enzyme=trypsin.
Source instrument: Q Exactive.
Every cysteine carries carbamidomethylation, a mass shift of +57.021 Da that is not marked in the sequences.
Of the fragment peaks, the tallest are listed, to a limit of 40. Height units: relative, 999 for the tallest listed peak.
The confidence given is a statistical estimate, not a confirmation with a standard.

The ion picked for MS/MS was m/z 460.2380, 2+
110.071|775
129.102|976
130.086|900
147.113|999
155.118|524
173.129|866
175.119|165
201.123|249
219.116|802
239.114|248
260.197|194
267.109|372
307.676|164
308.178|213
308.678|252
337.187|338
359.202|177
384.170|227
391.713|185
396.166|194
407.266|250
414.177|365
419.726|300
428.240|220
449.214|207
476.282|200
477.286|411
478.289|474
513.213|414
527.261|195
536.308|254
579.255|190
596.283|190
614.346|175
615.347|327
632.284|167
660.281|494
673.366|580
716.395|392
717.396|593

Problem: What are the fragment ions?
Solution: 147.113 is y1 | 129.102 is y1-H2O | 130.086 is y1-NH3 | 219.116 is a2 | 110.071 is imm. H | 673.366 is y5 | 660.281 is b5 | 513.213 is b4 | 267.109 is int HE | 414.177 is int HEF | 337.187 is y5++ | 536.308 is y4 | 407.266 is y3 | 239.114 is int HE-CO | 384.170 is b3 | 428.240 is p-CH4SO++ | 449.214 is b4-CH4SO | 527.261 is int HEFI | 260.197 is y2 | 396.166 is int HEF-H2O | 596.283 is b5-CH4SO | 632.284 is a5

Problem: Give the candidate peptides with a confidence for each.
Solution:
- M[Oxidation]VHEFIK, 99%

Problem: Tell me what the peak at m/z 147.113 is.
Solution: m/z 147.113 is y1: the last residue (K), charge 1+.